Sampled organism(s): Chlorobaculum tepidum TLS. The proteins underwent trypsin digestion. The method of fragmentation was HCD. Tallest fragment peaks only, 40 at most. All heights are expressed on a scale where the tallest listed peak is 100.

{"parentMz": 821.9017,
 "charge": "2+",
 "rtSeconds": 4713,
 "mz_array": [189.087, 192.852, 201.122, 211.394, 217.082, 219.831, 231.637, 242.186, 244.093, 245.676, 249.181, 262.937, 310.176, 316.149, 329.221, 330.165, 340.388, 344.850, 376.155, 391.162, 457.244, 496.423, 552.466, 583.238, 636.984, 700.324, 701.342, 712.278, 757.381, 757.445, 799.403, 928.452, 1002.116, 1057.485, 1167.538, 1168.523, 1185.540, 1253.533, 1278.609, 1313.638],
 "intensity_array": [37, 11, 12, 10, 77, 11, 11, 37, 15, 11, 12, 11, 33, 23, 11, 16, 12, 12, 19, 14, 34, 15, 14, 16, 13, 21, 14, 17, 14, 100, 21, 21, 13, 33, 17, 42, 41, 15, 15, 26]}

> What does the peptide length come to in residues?
13 residues in total.

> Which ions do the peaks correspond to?
y2 +YK	310.176
y3 +F	457.244
y5 +NE	700.324
y6 +V	799.403
y8 +EE	1057.485
y9 +Q	1185.540
y10 +K	1313.638
b2 +SE	217.082
b3 +L	330.165
y9-H2O	1167.538
y9-NH3	1168.523
a2	189.087
internal LK	242.186
internal NE	244.093
internal NEF	391.162

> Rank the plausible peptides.
SELKQEEVNEFYK
Chance of being right: 99%

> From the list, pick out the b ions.
b2 and b3.

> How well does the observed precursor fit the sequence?
The deviation from the calculated m/z of 821.9016 is +0.1 ppm.

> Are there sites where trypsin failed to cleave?
Yes, 1; the enzyme did not cut after K4.

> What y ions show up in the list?
y2, y3, y5, y6, y8, y9 and y10.